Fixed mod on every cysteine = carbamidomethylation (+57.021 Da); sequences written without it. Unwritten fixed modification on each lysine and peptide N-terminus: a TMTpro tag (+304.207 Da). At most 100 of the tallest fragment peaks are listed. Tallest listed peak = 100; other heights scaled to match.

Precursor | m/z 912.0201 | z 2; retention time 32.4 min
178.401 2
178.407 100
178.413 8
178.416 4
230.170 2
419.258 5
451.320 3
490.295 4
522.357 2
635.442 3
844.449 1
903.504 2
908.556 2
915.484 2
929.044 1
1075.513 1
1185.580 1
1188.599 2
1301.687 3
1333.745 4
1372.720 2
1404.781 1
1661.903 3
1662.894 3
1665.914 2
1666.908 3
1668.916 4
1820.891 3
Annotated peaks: 419.258: b1; 451.320: y1; 490.295: b2; 522.357: y2; 635.442: y3; 844.449: b5; 903.504: precursor-NH3++; 908.556: y5; 915.484: b6; 1075.513: b7; 1188.599: b8; 1301.687: b9; 1333.745: y9; 1372.720: b10; 1404.781: y10
Top hit: NAPEQACLLAK (confidence 99%)
Chemical formula: C67[13C]14H137N17[15N]4O23S; Calculated mass: 1822.0268 Da; Precursor mass error: -0.6 ppm; Intensity explained: 22%; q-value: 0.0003; Protein: 14-3-3 protein eta (YWHAH, Q04917); Precursor neutral mass: 1822.026 Da; Peptide ends: one end was not made by the enzyme

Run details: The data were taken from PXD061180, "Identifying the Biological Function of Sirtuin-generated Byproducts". The sample under study is from Homo sapiens. The sample: strain: HCT116; material: cell lysate; extract: soluble fraction after 48-58 °C heat gradient; multiplexed treatments: water control, O-acetyl-ADP-ribose, ADP-ribose, nicotinamide, NAD, AMP (1 mM each). Cleaved with trypsin. Acquired on Orbitrap Fusion Lumos with HCD.